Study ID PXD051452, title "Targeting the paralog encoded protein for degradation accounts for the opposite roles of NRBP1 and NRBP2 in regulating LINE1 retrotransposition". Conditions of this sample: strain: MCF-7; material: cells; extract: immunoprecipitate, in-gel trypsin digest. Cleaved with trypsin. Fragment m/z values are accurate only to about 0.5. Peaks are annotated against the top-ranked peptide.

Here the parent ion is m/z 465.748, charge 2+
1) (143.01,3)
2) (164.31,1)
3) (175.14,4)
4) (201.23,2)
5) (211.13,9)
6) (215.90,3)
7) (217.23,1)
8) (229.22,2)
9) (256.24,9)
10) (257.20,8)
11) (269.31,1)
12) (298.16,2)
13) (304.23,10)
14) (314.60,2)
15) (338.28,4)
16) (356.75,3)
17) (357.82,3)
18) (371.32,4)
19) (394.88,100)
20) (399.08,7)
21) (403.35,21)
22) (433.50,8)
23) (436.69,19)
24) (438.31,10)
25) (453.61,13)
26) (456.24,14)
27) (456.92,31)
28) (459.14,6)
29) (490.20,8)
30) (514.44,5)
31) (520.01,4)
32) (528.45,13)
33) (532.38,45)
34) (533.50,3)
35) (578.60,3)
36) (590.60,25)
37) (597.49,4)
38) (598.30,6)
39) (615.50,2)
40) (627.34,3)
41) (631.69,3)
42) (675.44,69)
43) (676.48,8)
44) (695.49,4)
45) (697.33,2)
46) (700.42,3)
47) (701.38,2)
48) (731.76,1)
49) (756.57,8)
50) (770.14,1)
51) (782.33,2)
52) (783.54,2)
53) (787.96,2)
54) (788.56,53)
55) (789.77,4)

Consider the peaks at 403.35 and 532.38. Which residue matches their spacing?
The spacing comes out at 129.03. That corresponds to glutamate (E), residue mass 129.04.

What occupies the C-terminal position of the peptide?
Arginine, symbol R.

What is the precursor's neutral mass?
In daltons, 929.481, from (m/z − 1.00728) × 2.

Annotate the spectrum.
175.14  y1
304.23  y2
403.35  y3
532.38  y4
675.44  y5
338.28  y5²⁺
788.56  y6
394.88  y6²⁺
256.24  b3
528.45  b5
627.34  b6
756.57  b7
514.44  y4-H2O
371.32  a4
456.92  precursor-H2O²⁺
533.50  y4 iso1
676.48  y5 iso1

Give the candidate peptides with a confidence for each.
1) AALE(+14.02)EVER | 90%

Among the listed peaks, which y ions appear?
y1, y2, y3, y4, y5 and y6.